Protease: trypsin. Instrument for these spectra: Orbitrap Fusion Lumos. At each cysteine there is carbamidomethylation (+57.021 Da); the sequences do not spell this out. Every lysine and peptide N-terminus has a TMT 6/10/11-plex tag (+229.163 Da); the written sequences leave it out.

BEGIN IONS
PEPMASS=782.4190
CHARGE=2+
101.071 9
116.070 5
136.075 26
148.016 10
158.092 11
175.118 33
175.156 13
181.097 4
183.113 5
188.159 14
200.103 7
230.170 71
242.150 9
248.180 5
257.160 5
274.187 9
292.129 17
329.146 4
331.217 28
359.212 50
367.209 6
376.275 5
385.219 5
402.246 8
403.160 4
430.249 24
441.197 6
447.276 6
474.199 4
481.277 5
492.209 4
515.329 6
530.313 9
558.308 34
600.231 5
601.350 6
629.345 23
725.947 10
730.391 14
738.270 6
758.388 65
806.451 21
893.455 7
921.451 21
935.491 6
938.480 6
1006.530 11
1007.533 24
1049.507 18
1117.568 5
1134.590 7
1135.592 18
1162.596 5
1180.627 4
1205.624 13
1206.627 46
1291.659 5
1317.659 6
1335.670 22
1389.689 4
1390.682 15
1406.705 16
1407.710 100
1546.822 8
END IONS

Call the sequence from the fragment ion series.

Since the precursor at m/z 782.4190 has charge 2+, its neutral mass is 1562.823 Da.

y ions: C-terminus first, starting mass water plus a proton (19.018):
y1 175.118: +156.100 = R
y2 274.187: +99.069 = V
y3 402.246: +128.059 = Q
y4 515.329: +113.083 = L/I
y6 806.451: +291.122 = a gap that may be Q + Y (this step gives no order)
y7 935.491: +129.040 = E
y8 1006.530: +71.039 = A
y9 1134.590: +128.060 = Q
y10 1205.624: +71.034 = A
Beyond the last y ion, up to the whole peptide (MH+): 358.21 = E with the terminal +229.16

Take a proton (1.007) as the start and read the b series from the N-terminus:
b1 359.212: +358.205 = E with the terminal +229.16
b2 430.249: +71.037 = A
b3 558.308: +128.059 = Q
b4 629.345: +71.037 = A
b5 758.388: +129.043 = E
b6 921.451: +163.063 = Y
b7 1049.507: +128.056 = Q
b8 1162.596: +113.089 = L/I
From the last b ion to the whole peptide (MH+ - H2O): 383.22 = an unassigned stretch

matched_peptide = EAQAEYQLQVR; calculated_mass = 1562.826 Da. Caveat: nothing in these steps tells L from I.

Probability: 99%
Interpreted peaks:
imm Q	101.071
imm Y	136.075
y1-NH3	158.092
y1	175.118
internal AQ	200.103
cleaved tag	230.170
internal QL	242.150
y2-NH3	257.160
y2	274.187
internal YQ	292.129
internal QAE	329.146
a1	331.217
b1	359.212
y3-NH3	385.219
y3	402.246
b2	430.249
internal QAEY	492.209
y4	515.329
a3	530.313
b3	558.308
a4	601.350
b4	629.345
a5	730.391
b5	758.388
y6	806.451
a6	893.455
b6	921.451
y7	935.491
y8	1006.530
b7	1049.507
y9-NH3	1117.568
y9	1134.590
b8	1162.596
y10	1205.624